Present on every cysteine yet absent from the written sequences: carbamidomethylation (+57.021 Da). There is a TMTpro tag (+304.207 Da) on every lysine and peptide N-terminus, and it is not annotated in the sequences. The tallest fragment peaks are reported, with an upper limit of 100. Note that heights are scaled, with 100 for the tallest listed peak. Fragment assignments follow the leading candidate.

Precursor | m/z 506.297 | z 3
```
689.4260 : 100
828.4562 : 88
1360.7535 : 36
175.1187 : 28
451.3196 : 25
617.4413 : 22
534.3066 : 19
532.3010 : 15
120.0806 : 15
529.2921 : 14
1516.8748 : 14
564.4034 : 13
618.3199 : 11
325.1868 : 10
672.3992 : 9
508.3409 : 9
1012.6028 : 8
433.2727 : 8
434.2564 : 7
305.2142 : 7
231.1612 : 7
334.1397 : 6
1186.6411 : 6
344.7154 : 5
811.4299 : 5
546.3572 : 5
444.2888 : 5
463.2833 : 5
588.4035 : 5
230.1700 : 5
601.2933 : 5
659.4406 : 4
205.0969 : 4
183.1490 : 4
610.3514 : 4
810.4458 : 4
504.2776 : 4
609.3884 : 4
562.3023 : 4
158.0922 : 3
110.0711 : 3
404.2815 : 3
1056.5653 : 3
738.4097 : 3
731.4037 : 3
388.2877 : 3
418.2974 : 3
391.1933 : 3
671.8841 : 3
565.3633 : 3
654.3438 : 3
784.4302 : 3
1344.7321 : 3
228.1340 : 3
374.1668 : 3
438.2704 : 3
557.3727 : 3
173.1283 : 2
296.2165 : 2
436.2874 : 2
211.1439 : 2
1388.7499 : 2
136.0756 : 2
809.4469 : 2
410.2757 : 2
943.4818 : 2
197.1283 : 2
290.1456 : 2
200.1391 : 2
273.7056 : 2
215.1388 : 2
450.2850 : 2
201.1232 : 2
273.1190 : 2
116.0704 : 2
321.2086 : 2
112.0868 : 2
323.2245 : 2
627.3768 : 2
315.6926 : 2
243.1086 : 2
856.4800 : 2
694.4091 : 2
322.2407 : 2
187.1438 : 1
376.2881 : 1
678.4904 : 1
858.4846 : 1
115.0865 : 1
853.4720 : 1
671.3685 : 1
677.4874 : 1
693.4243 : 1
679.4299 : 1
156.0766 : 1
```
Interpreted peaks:
y1	175.1187
y2	290.1456
y3	391.1933
y4	504.2776
y5	618.3199
y6	731.4037
y7	828.4562
y8	943.4818
y9	1056.5653
b1^2	231.1612
b3	689.4260
b5^2	450.2850
b9^2	671.8841
y1-17	158.0922
y2-17	273.1190
y3-17	374.1668
y5-17	601.2933
y7-18	810.4458
y7-17	811.4299
b2-17	557.3727
b3-17	672.3992
precursor	1516.8748
int PI-28	183.1490
int LT-28	187.1438
int LT-18	197.1283
int IN-28	200.1391
int PI	211.1439
int LT	215.1388
int IN	228.1340
int PIN	325.1868
int PINL	438.2704
int PINLTD	654.3438
imm R-17	112.0868
tag ion	305.2142
Peptide: RLDPINLTDR 0.99
Modifications: only the fixed ones | Molecular formula: C59[13C]7H114N18[15N]2O20 | Theoretical neutral mass: 1515.8694 Da | Explained intensity: 51% | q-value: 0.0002 | From protein: RNA 3'-terminal phosphate cyclase (RtcA, Q9D7H3) | Position in protein: 177-186 | Neutral mass: 1515.869 Da

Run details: Taxonomy: Mus musculus. Digested with trypsin. Analysis was carried out on Orbitrap Fusion Lumos.